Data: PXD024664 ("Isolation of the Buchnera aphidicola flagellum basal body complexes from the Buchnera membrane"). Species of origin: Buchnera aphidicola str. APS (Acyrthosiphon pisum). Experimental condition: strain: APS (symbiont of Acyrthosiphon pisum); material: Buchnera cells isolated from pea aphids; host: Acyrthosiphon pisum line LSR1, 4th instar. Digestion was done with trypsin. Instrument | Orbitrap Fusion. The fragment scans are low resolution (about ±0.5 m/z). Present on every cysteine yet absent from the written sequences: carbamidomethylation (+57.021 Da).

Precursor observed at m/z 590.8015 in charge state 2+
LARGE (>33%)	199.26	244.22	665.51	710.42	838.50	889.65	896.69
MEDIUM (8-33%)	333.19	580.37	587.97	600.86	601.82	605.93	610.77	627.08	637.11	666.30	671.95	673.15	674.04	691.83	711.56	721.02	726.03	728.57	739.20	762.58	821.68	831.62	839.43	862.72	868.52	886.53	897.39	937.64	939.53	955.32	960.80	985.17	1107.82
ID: SGVVQYVDASR
Conf.: good
Mods: none; Monoisotopic mass: 1179.5884 Da; Mass error: +0.0 ppm; Intensity explained: 22%; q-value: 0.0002; Order not fixed by the main ion series: S1-V3, Y6-D8, A9-R11
Identified fragments: {"y3": 333.19, "y6": 710.42, "y7": 838.50, "y8": 937.64, "b3": 244.22, "y6 isotope": 711.56, "y7 isotope": 839.43}